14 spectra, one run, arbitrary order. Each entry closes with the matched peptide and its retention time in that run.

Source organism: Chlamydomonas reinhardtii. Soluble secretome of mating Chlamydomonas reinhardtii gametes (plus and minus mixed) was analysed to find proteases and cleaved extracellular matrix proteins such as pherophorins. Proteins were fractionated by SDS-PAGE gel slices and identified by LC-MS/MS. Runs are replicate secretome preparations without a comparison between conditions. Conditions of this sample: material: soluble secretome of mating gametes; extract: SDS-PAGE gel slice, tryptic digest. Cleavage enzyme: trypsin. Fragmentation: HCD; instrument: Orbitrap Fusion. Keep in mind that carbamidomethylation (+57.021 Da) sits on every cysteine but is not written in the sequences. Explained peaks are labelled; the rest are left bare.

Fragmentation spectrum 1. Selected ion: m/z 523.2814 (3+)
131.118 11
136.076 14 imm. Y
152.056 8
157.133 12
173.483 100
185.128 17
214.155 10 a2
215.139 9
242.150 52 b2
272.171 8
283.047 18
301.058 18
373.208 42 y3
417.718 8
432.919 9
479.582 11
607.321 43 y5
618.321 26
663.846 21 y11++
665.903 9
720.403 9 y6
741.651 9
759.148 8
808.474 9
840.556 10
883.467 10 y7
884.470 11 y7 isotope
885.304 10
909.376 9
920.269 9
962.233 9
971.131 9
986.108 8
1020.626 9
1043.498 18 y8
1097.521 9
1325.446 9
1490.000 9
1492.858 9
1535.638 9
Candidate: LQLAVCYLPHPEK
ID confidence: near certain
tR = 86.4 min

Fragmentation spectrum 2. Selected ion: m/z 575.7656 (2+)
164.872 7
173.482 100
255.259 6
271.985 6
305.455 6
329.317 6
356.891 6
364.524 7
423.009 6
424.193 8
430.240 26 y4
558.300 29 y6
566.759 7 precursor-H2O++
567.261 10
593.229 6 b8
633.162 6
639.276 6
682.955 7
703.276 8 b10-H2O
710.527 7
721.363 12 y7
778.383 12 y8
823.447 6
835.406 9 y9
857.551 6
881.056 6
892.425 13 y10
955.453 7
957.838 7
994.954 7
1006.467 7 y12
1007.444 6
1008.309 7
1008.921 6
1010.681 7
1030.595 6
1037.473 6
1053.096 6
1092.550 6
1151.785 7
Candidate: SGGGGGGYGAPASR
ID confidence: near certain
tR = 19.0 min

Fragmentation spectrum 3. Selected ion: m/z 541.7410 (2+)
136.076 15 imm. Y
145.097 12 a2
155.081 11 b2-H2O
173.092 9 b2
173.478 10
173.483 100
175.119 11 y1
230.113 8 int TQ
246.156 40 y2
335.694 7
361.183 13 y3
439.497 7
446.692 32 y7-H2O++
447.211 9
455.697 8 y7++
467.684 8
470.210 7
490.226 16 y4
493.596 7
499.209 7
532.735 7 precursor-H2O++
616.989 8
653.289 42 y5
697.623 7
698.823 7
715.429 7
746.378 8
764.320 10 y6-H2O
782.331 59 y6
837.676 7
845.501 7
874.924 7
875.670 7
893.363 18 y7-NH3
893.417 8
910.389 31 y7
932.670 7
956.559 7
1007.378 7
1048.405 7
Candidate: ATQEYEDAR
ID confidence: near certain
tR = 17.9 min

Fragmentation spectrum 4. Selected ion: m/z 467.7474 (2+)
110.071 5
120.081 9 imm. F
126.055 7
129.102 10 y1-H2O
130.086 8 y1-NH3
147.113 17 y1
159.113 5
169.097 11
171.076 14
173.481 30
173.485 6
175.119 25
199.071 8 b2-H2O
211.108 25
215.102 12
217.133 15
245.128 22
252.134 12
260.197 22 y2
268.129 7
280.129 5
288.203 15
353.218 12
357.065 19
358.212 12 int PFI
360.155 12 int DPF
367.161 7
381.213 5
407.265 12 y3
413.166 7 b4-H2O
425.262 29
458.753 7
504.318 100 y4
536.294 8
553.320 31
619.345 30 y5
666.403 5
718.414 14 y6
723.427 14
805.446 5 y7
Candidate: ESVDPFIK
ID confidence: near certain
tR = 67.1 min

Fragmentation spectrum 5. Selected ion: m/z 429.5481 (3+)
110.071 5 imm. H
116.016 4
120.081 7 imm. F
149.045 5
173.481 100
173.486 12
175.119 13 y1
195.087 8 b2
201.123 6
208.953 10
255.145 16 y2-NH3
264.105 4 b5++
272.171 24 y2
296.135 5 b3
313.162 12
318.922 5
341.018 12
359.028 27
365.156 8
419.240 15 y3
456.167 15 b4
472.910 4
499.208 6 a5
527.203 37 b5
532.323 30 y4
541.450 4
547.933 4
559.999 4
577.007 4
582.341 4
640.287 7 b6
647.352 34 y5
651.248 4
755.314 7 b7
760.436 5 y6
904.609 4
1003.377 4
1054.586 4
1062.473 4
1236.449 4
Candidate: HGTCALDLFPR
ID confidence: near certain
tR = 80.7 min

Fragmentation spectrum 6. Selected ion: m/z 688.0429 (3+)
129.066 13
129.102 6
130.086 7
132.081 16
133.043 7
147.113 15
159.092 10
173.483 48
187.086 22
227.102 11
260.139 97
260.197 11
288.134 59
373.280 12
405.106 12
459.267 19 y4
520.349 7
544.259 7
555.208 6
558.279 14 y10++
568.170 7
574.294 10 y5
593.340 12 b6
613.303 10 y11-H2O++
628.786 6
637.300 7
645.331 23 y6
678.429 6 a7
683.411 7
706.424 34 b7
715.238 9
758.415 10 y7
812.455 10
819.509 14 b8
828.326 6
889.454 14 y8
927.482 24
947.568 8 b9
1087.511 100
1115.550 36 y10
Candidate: IHTLAGLIQPEMLADGQVR
ID confidence: near certain
Probable second peptide in the scan: TWCDEYFLIK, charge 2, m/z 687.82; its peaks: y1 147.113, y2 260.197, b2 288.134, y3 373.280, y4 520.349, y5 683.411, y6 812.455, y7 927.482, y8 1087.511
tR = 103.1 min

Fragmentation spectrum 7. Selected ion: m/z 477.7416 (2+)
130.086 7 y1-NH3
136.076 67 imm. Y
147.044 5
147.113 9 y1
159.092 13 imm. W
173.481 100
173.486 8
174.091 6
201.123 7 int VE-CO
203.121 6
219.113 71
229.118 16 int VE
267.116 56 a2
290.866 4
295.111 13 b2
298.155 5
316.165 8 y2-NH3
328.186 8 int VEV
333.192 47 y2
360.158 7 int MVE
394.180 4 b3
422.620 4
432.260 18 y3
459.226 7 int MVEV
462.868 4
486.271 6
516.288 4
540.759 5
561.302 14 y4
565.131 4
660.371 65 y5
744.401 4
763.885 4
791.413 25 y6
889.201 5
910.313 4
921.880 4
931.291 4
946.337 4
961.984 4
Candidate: YMVEVWK
ID confidence: near certain
tR = 76.6 min

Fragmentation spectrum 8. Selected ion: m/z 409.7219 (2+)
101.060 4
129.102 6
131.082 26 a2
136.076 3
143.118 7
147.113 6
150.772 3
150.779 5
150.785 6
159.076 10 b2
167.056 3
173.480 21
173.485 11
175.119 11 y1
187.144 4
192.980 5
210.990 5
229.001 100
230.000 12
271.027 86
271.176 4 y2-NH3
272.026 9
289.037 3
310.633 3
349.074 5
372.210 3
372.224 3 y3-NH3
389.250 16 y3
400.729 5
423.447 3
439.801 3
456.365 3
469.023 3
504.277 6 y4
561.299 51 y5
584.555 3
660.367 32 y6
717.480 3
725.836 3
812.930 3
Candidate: SAVGDTLR
ID confidence: near certain
tR = 31.0 min

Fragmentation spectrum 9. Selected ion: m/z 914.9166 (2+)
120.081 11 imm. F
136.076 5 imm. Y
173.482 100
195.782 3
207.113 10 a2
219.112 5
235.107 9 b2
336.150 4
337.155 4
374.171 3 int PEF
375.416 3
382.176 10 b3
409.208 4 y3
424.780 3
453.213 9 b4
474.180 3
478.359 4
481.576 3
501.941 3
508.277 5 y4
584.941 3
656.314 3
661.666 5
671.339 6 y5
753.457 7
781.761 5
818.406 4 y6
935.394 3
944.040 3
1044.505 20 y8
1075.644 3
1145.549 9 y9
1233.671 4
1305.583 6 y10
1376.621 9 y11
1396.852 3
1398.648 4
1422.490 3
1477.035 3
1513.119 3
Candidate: AYFAACTPEFYVFDK
ID confidence: near certain
tR = 108.0 min

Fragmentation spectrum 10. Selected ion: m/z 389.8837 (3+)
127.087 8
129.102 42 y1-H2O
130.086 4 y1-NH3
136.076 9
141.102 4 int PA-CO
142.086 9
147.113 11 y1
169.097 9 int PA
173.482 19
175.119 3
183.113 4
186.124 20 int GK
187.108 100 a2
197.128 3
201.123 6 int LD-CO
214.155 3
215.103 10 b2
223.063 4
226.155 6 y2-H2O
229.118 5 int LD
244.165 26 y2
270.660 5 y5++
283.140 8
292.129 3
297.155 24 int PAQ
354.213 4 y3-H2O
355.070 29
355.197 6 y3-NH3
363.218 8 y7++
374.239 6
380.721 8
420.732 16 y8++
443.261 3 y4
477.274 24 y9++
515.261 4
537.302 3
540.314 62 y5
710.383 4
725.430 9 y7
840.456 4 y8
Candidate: DVLDGKPAQPK
ID confidence: near certain
tR = 35.6 min

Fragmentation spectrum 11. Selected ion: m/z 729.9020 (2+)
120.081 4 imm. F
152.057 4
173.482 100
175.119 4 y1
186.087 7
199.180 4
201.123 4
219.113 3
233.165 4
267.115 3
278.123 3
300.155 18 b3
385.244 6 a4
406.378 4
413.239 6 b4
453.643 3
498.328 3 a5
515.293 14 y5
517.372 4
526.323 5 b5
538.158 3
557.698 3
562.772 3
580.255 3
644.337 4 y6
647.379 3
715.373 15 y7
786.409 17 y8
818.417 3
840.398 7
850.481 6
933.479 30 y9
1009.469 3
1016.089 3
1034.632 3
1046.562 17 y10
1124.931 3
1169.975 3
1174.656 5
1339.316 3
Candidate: LADILFAAEPGSVR
ID confidence: near certain
tR = 100.4 min

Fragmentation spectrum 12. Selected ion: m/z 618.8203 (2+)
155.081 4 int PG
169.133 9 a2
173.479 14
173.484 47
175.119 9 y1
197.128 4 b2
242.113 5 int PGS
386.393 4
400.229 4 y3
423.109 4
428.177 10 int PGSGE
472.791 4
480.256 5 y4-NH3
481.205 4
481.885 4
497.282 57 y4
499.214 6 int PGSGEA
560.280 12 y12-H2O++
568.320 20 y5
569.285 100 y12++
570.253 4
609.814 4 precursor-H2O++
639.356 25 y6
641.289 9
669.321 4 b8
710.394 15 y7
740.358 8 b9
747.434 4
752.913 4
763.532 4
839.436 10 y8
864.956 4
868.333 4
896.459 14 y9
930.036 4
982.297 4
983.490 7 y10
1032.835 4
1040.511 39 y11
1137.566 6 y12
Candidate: VPGSGEAAAPPQR
ID confidence: near certain
tR = 28.4 min

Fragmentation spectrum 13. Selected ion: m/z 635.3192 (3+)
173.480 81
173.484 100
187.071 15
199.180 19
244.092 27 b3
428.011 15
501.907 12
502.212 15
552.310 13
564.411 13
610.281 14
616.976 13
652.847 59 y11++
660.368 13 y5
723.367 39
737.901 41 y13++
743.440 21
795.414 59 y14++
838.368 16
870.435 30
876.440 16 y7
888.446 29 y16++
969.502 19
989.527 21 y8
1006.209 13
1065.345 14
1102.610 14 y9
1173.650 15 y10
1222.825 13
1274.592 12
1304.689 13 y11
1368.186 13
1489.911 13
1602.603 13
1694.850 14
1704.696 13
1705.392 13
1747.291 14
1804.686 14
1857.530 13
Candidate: AGDADGIMALLTDKEVER
ID confidence: near certain
tR = 105.0 min

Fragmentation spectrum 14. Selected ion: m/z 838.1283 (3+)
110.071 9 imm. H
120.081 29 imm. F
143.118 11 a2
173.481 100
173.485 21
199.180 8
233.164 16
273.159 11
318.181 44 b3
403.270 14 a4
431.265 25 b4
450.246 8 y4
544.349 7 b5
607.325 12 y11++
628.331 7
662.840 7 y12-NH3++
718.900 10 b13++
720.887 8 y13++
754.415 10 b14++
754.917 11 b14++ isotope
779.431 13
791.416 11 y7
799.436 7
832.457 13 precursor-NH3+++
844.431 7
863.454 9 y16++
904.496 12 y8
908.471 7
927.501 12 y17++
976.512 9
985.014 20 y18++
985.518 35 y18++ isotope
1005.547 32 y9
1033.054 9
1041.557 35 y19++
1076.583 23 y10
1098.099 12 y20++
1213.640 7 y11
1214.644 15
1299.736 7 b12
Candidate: GLFIIDKEGVVQHATINNLAFGR
ID confidence: near certain
tR = 104.3 min